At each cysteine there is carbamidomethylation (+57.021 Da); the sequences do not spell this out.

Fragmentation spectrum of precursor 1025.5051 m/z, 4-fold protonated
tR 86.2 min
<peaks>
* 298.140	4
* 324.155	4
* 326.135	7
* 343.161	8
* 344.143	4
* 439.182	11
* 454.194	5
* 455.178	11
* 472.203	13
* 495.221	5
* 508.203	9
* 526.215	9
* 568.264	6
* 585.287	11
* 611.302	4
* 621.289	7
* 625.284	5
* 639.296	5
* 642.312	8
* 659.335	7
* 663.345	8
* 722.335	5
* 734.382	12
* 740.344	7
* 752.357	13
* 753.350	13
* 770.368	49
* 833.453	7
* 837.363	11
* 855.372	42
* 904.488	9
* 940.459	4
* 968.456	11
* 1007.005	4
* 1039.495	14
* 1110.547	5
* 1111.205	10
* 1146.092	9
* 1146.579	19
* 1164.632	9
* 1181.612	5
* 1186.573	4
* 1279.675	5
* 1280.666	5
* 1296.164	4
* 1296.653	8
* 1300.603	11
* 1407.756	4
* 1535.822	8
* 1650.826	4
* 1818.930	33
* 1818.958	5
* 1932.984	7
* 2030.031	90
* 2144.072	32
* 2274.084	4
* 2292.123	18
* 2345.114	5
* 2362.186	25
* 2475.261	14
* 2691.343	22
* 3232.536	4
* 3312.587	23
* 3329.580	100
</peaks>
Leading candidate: QDVELGQPPEDSITDLAFNPNPADQKDFLAVASWDKK (confident, 99%)
Modified residues: none
Molecular formula: C182H276N46O62
Measured neutral mass: 4097.991 Da
Peaks accounted for:
| m/z | ion |
|---|---|
| 324.155 | int(PPE) |
| 326.135 | b3-NH3 |
| 343.161 | b3 |
| 344.143 | int(DVE) |
| 439.182 | int(PPED) |
| 454.194 | b4-H2O |
| 455.178 | b4-NH3 |
| 472.203 | b4 |
| 495.221 | int(PNPAD) |
| 526.215 | int(PPEDS) |
| 568.264 | b5-NH3 |
| 585.287 | b5 |
| 625.284 | b6-NH3 |
| 639.296 | int(PPEDSI) |
| 642.312 | b6 |
| 663.345 | y5 |
| 734.382 | y6 |
| 752.357 | b7-H2O |
| 753.350 | b7-NH3 |
| 770.368 | b7 |
| 833.453 | y7 |
| 904.488 | y8 |
| 1007.005 | y18-NH3^2+ |
| 1110.547 | y30^3+ |
| 1164.632 | y10 |
| 1279.675 | y11 |
| 1407.756 | y12 |
| 1535.822 | y13 |
| 1818.930 | y16 |
| 1932.984 | y17 |
| 2030.031 | y18 |
| 2144.072 | y19 |
| 2362.186 | y21 |
| 2475.261 | y22 |
| 2691.343 | y24 |
| 3312.587 | y30-NH3 |

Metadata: The sample derives from Sordaria macrospora. Proteins were subjected to digestion with trypsin.